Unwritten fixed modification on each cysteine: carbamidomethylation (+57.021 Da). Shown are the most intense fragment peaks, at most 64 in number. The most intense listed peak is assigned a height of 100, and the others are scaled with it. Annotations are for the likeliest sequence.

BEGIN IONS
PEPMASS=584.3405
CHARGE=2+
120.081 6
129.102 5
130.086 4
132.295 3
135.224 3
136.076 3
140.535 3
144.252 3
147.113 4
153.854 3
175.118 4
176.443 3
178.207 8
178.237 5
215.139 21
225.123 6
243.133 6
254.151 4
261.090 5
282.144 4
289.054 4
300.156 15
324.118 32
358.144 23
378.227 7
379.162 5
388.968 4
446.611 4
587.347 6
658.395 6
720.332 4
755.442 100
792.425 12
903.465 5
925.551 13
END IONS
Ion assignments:
* 175.118 = y1
* 215.139 = a2
* 225.123 = b2-H2O
* 243.133 = b2
* 282.144 = b3-H2O
* 300.156 = b3
* 378.227 = y7++
* 587.347 = y5
* 658.395 = y6
* 755.442 = y7
* 925.551 = y9
Candidate sequences:
#1 ELGLPAALVER (firm)
Modifications: none; Theoretical neutral mass: 1166.6659 Da; Precursor mass error: +0.4 ppm; Intensity explained: 55%; Bond coverage: 6 of 10; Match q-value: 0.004; Protein: GMP synthase (glutamine-hydrolyzing) (LOC113499351, A0A7E5W4L0); Species: Trichoplusia ni; Neutral mass: 1166.666 Da; Termini: one end was not made by the enzyme

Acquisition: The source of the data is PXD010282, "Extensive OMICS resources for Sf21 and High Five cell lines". Species listed for the study: Spodoptera frugiperda and Trichoplusia ni. Experimental condition: strain: High Five; material: cells; extract: tryptic peptides, high pH reversed-phase prefractionated; method: MaxQuant Andromeda peak list, HCD FTMS. The digesting enzyme was trypsin. Peaks come from MaxQuant's processed lists, in which most multiply charged fragments are given as 1+.